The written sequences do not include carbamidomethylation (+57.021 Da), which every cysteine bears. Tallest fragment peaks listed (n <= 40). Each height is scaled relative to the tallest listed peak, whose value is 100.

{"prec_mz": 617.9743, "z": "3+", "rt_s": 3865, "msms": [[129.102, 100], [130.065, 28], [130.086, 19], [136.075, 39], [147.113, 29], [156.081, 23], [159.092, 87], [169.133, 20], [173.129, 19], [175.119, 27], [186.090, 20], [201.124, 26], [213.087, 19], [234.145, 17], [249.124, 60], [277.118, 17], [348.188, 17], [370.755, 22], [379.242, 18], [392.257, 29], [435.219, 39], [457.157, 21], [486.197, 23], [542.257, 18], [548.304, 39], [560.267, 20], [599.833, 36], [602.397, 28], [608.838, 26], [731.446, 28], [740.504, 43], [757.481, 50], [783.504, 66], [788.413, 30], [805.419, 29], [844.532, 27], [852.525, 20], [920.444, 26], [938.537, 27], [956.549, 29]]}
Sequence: FEPDEDFQLELSRVK
Assignment confidence: 90%
Formula: C83H126N20O28
Precursor mass error: -2.1 ppm
Intensity explained: 31%
Cleavages seen: 5 of 14
Species: Dreissena polymorpha
Observed mass: 1850.901 Da
Residues whose order the peaks leave open: F1-E2, P3-Q8, L11-V14
Fragment matches:
y1-18	129.10
y1-17	130.09
y1	147.11
a2	249.12
b2	277.12
PDED internal	457.16
y5	602.40
y10-18^2	608.84
y6	731.45
y13^2	788.41
y7	844.53

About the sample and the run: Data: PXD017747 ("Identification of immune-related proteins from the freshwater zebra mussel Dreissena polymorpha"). Taxon: Dreissena polymorpha. Proteolysis was carried out with trypsin. The spectra were recorded on Q Exactive HF.